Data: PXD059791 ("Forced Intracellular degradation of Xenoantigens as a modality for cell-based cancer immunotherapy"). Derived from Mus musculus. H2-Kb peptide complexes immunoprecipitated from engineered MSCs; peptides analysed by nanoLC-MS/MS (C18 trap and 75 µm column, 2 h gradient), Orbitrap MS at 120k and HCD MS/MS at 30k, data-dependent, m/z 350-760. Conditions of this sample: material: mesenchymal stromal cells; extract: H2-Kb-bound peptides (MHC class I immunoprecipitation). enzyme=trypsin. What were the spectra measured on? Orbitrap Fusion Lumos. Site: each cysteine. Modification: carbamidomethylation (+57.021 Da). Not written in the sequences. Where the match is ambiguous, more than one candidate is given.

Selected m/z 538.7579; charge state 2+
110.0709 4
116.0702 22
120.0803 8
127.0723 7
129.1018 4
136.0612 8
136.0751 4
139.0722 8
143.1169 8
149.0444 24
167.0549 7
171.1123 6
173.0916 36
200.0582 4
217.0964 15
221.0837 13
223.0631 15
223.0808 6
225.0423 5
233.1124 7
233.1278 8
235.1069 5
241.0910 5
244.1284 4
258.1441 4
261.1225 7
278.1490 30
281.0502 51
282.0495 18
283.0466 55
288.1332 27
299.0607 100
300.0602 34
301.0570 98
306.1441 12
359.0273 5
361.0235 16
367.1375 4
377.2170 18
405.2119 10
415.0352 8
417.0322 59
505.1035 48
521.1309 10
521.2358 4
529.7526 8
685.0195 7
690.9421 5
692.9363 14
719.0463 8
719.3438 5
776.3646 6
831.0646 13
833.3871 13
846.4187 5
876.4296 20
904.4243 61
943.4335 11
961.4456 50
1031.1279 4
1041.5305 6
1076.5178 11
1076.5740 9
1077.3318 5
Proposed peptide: TERFGQGGAGP
Chance of being right: 0.99
Formula: C45H69N15O16 | Theoretical neutral mass: 1075.5047 Da | Mass error: -3.2 ppm | Matched intensity: 22% | Measured neutral mass: 1075.501 Da
Ions assigned:
110.0709 4 unknown
116.0702 22 y1
120.0803 8 immonium F
127.0723 7 unknown
129.1018 4 unknown
136.0612 8 unknown
136.0751 4 unknown
139.0722 8 unknown
143.1169 8 unknown
149.0444 24 unknown
167.0549 7 unknown
171.1123 6 unknown
173.0916 36 y2
200.0582 4 unknown
217.0964 15 unknown
221.0837 13 unknown
223.0631 15 unknown
223.0808 6 unknown
225.0423 5 unknown
233.1124 7 unknown
233.1278 8 unknown
235.1069 5 unknown
241.0910 5 unknown
244.1284 4 y3
258.1441 4 unknown
261.1225 7 unknown
278.1490 30 unknown
281.0502 51 unknown
282.0495 18 unknown
283.0466 55 unknown
288.1332 27 unknown
299.0607 100 unknown
300.0602 34 unknown
301.0570 98 unknown
306.1441 12 unknown
359.0273 5 unknown
361.0235 16 unknown
367.1375 4 unknown
377.2170 18 unknown
405.2119 10 unknown
415.0352 8 unknown
417.0322 59 unknown
505.1035 48 unknown
521.1309 10 unknown
521.2358 4 unknown
529.7526 8 prec-H2O²⁺
685.0195 7 unknown
690.9421 5 unknown
692.9363 14 unknown
719.0463 8 unknown
719.3438 5 b6
776.3646 6 b7
831.0646 13 unknown
833.3871 13 b8
846.4187 5 y9
876.4296 20 a9
904.4243 61 b9
943.4335 11 b10-H2O
961.4456 50 b10
1031.1279 4 unknown
1041.5305 6 unknown
1076.5178 11 unknown
1076.5740 9 unknown
1077.3318 5 unknown